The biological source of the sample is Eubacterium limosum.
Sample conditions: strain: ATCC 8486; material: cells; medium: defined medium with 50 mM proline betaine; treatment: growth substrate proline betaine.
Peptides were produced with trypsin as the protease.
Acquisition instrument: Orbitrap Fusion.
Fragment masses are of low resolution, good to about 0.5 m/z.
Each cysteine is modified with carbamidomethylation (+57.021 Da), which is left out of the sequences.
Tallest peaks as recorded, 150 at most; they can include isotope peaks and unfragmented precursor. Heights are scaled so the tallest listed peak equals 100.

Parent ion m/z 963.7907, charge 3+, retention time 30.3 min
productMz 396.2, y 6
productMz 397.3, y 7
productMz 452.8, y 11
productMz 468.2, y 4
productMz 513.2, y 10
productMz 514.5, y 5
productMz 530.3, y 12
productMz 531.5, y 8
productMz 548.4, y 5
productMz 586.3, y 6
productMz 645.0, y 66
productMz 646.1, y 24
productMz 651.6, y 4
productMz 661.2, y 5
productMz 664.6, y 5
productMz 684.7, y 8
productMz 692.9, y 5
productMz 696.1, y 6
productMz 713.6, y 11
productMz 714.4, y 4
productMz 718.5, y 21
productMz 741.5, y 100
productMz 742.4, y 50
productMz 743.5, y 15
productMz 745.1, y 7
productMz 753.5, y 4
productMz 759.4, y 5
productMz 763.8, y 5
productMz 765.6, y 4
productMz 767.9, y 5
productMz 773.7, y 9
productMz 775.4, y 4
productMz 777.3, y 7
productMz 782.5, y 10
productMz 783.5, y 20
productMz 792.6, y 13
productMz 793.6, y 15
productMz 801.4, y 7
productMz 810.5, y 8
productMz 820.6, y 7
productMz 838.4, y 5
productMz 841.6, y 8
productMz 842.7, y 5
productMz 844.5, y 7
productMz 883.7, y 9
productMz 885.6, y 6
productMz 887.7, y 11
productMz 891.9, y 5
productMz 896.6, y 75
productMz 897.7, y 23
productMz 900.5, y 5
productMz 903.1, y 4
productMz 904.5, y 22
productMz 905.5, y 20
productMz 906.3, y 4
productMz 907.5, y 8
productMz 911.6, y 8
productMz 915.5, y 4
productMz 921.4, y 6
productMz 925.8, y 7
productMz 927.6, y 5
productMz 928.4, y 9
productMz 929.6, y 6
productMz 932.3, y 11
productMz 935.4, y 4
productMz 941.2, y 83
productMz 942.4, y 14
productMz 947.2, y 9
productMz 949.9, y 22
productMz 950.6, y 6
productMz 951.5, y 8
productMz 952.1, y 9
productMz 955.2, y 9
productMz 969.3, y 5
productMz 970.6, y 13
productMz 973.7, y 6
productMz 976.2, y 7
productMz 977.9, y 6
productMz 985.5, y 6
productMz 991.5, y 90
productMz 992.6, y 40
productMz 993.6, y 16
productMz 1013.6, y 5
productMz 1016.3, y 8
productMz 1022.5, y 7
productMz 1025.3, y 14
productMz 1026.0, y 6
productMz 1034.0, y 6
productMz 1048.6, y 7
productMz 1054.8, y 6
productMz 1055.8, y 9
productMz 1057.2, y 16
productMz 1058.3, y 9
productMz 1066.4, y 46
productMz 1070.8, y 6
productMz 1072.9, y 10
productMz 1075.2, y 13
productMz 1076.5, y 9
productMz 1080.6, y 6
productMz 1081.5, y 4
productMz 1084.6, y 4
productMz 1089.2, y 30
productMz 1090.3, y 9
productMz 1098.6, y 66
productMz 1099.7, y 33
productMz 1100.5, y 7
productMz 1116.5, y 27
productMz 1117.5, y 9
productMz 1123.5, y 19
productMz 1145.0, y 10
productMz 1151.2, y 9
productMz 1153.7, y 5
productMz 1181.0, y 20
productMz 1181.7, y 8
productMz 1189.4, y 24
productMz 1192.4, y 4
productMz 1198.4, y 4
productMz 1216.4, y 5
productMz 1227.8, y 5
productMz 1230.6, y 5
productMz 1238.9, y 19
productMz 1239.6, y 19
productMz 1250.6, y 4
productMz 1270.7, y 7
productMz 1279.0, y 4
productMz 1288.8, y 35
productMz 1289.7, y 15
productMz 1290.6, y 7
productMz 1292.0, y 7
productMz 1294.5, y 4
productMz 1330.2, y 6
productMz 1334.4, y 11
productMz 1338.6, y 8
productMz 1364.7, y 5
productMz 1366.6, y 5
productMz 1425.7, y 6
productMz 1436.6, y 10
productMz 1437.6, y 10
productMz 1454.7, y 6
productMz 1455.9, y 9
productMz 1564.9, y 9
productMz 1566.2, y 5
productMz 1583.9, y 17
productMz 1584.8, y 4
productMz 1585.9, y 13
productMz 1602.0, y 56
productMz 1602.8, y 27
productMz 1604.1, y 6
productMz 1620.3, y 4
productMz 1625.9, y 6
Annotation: y(4) at 530.3, y(6) at 741.5, y(7) at 904.5, y(7)++ at 452.8, y(8) at 991.5, y(11) at 1288.8, y(11)++ at 645.0, y(12)++ at 718.5, y(16)++ at 896.6, y(18)++ at 1025.3, y(19)++ at 1089.2, y(20)++ at 1153.7, y(21)++ at 1189.4, y(22)++ at 1238.9, b(7) at 713.6, b(8) at 841.6, b(9) at 970.6, b(10) at 1098.6, b(14) at 1454.7, b(15) at 1602.0, b(20)++ at 1075.2, b(22)++ at 1181.0, y(11)-H2O at 1270.7, b(4)-NH3 at 397.3, b(15)-H2O++ at 792.6, b(18)-H2O++ at 941.2, b(20)-H2O++ at 1066.4, y(6) isotope at 742.4, b(8) isotope at 842.7, y(8) isotope at 992.6, b(10) isotope at 1099.7, y(11) isotope at 1289.7, b(15) isotope at 1602.8
Proposed peptide: NVTVVAEQEQPDGSFPTVSYPNPEER
Chance of being right: 99%
Modifications: none
Molecular formula: C125H189N33O46
Calculated mass: 2888.3464 Da
Precursor error: +1.3 ppm
Matched intensity: 52%
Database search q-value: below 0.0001
Source protein: Phosphoglucomutase (B2M23_05965, A0AAC9W2L6)
Species: Eubacterium limosum
Measured neutral mass: 2888.350 Da
Stretches of unproven order: N1-V4, P11-S14, P16-V18, P21-N22, P23-R26